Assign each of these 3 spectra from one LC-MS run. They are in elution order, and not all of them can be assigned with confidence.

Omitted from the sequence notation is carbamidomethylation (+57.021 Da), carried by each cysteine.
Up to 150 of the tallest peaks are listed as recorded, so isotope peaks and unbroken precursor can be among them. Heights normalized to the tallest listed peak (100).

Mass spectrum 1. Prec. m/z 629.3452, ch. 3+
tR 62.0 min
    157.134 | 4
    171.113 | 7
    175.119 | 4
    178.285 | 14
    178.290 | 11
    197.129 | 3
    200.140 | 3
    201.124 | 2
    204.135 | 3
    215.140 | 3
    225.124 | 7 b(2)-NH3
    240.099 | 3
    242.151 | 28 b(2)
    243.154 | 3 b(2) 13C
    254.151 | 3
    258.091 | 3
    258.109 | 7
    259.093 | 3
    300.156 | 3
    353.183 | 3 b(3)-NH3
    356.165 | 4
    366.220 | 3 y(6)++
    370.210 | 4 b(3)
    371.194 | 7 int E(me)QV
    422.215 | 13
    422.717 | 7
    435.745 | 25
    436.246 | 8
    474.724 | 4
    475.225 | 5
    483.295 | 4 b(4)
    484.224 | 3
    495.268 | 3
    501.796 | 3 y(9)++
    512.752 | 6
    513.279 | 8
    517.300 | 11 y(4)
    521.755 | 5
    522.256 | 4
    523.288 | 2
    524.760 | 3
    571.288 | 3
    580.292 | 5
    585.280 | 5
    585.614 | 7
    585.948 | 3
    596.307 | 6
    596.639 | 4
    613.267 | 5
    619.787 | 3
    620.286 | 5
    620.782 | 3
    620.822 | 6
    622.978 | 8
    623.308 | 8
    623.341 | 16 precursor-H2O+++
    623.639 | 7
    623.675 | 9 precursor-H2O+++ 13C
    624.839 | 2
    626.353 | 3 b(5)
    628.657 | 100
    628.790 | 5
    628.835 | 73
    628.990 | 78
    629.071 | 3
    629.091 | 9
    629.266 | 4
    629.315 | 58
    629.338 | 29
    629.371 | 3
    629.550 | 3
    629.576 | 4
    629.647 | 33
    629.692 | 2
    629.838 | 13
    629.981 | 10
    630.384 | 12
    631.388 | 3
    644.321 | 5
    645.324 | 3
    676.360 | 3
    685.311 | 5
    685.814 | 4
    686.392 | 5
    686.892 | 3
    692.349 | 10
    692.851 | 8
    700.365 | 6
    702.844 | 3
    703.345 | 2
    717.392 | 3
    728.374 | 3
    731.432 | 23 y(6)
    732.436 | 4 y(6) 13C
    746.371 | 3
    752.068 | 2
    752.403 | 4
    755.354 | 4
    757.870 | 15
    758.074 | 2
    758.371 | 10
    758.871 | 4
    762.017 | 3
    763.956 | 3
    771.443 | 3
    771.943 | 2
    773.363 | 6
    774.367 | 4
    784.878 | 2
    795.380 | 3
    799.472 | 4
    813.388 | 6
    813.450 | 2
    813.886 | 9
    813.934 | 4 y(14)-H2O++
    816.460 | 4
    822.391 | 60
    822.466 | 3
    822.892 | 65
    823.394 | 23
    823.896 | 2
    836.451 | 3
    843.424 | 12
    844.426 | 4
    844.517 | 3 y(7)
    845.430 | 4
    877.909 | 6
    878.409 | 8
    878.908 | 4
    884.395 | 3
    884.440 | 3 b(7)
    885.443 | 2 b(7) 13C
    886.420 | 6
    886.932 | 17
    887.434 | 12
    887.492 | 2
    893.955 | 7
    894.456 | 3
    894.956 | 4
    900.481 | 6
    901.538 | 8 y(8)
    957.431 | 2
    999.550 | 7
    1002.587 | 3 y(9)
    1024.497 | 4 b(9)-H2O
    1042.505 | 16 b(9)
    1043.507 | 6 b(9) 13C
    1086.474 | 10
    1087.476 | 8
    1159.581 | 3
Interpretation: LQQIE(me)EETGLTIE(me)QVK [0.70]; alternatively LQQIEEE(me)TGLTIE(me)QVK [0.10]; alternatively LQQIEE(me)ETGLTIE(me)QVK [0.05]
Source protein: RNA polymerase sigma factor RpoD (rpoD, P00579)

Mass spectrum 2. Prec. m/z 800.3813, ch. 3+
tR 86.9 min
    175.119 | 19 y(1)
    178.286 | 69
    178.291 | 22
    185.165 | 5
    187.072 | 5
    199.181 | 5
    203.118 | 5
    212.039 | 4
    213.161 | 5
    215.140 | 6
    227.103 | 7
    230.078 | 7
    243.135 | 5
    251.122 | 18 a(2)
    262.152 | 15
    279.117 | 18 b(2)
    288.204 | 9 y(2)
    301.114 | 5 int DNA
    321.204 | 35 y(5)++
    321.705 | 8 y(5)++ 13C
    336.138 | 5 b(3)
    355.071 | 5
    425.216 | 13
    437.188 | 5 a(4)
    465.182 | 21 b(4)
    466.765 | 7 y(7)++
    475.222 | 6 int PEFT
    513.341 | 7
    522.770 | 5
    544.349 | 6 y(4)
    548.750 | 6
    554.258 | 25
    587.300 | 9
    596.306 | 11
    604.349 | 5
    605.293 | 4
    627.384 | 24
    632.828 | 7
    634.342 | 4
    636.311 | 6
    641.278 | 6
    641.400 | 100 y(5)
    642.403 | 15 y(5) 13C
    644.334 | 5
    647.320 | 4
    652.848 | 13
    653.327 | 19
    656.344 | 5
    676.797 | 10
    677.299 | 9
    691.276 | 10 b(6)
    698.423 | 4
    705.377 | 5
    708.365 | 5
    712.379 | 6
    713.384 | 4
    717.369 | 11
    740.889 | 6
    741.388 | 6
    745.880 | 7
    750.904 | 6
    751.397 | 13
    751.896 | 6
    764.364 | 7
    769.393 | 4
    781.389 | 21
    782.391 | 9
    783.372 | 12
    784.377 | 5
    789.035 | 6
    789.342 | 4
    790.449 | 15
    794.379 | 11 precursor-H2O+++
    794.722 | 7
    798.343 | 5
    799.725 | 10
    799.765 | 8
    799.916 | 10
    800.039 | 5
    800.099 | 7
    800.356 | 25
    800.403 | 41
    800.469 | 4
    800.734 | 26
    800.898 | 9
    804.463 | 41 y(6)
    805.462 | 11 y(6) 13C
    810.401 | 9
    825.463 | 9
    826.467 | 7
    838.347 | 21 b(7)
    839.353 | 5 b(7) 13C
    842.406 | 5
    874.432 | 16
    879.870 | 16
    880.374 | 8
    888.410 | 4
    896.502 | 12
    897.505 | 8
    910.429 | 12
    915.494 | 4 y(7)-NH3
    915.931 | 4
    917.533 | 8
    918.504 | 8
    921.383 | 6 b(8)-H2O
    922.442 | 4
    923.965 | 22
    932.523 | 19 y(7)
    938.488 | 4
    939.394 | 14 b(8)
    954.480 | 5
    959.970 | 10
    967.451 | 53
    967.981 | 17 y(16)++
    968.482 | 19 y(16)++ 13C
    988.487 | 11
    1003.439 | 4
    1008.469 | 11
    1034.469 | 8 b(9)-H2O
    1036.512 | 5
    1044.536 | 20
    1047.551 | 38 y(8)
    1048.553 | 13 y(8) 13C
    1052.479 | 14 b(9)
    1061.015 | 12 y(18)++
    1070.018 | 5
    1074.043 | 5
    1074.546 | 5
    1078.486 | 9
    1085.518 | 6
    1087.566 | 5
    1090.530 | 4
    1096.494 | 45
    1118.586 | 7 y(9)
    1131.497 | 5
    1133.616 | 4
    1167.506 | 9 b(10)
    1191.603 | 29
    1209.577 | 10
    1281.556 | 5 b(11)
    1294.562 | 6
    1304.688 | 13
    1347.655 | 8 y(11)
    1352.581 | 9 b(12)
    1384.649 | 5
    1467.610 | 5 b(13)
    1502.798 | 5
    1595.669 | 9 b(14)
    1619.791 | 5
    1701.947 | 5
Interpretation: FMGEPEFTIDNADQYPE(me)ILR [0.85]
Modifications: methylation on E17
Bond coverage: 16 of 19
Source protein: Glycine--tRNA ligase beta subunit (glyS, P67031)

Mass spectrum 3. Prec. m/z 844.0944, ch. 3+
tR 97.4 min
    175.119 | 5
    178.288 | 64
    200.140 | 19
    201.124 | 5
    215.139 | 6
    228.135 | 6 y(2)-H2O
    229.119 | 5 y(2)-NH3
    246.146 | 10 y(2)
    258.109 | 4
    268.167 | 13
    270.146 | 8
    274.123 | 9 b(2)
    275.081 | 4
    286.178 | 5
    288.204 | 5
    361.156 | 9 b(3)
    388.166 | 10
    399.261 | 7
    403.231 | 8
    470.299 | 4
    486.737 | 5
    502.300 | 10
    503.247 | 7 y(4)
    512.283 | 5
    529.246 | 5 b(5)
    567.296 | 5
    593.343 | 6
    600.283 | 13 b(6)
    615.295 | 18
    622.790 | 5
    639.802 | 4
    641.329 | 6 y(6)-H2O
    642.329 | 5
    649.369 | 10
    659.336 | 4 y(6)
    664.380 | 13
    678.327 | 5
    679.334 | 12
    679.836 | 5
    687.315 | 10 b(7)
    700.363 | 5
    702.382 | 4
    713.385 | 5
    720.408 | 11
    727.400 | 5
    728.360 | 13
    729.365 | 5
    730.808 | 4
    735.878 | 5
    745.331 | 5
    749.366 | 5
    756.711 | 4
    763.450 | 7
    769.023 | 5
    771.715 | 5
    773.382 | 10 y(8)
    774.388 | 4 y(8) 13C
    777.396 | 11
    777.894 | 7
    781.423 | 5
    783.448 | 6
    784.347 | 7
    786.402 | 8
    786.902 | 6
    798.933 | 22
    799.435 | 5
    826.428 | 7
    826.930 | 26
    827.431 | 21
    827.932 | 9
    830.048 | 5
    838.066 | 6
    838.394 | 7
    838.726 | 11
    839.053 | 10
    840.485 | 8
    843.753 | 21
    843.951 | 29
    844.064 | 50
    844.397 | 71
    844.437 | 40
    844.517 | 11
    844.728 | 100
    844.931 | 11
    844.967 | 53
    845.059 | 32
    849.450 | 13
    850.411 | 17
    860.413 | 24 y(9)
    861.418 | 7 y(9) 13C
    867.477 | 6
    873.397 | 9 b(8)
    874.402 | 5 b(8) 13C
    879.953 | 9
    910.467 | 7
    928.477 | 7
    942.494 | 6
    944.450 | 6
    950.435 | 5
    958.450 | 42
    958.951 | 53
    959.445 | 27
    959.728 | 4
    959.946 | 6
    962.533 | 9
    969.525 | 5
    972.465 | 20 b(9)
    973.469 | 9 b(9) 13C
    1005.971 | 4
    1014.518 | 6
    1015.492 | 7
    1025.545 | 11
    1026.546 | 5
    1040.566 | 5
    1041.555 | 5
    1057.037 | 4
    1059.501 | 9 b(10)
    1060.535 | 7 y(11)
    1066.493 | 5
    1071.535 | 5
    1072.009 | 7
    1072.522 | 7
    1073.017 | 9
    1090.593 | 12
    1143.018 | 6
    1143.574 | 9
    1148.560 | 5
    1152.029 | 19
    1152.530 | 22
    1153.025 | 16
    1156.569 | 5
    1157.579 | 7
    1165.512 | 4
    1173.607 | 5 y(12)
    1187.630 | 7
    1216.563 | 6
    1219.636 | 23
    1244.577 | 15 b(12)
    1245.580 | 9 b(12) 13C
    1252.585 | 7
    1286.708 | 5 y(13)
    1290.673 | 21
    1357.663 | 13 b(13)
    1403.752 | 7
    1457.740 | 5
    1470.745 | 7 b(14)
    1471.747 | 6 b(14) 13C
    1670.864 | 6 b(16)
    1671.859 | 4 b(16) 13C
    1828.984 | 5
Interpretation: LCSPAASWVSGQILTVSGGGVQELN [0.99]
Modifications: only the fixed ones
Bond coverage: 16 of 24
Source protein: 7alpha-hydroxysteroid dehydrogenase (hdhA, P0AET9)

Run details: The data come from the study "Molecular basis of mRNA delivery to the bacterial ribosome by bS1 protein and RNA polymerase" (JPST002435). The origin of the sample is Escherichia coli. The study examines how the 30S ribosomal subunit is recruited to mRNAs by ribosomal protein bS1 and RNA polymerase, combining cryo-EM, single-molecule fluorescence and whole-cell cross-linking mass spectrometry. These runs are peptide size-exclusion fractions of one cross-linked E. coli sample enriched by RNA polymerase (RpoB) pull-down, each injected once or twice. Sample details: fraction: peptide SEC fraction 8. Proteins were digested with trypsin. The instrument was Orbitrap Fusion Lumos, and the fragmentation method was HCD.